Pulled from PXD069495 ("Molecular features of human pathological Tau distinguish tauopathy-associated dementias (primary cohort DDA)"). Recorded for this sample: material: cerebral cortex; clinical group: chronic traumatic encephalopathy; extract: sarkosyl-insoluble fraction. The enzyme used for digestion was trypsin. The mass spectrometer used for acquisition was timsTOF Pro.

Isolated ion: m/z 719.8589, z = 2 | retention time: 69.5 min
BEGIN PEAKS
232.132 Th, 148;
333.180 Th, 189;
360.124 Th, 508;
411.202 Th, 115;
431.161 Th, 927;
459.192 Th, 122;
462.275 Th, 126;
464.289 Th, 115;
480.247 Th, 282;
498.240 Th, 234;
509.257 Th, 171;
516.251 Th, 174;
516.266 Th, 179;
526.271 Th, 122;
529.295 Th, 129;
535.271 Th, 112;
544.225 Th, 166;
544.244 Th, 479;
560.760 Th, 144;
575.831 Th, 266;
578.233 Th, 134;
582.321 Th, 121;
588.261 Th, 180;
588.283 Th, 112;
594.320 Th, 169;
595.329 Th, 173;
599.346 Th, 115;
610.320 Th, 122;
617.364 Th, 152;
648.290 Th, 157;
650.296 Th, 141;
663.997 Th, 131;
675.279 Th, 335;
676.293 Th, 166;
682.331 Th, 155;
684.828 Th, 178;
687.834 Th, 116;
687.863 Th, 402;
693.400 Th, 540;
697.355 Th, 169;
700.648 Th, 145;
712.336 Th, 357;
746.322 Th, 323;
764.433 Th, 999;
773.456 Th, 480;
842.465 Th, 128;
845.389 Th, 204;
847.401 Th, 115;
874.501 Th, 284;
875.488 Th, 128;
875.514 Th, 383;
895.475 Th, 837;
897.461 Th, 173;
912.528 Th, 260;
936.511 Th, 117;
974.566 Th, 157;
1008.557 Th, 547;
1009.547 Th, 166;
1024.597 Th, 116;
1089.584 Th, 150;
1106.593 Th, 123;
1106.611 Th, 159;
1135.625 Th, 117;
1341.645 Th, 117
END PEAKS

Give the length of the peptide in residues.
Residues: 13.

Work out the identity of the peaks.
m/z 594.320: y(5)
m/z 693.400: y(6) +V
m/z 764.433: y(7) +A
m/z 895.475: y(8) +M
m/z 1008.557: y(9) +I
m/z 1341.645: y(12) +DM[Oxidation]A
m/z 360.124: b(3) +PDM[Oxidation]
m/z 431.161: b(4) +A
m/z 544.244: b(5) +I
m/z 675.279: b(6) +M
m/z 746.322: b(7) +A
m/z 845.389: b(8) +V
m/z 462.275: y(4)-H2O
m/z 480.247: b(5)-CH4SO
m/z 516.251: a(5)
m/z 687.863: parent-CH4SO++

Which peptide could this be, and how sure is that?
PDM[Oxidation]AIMAVNSFVK
Confidence: very high, 98%
Not ruled out: nothing close

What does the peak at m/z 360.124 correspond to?
m/z 360.124 is due to b(3), that is, the first 3 residues (PDM), charge 1+.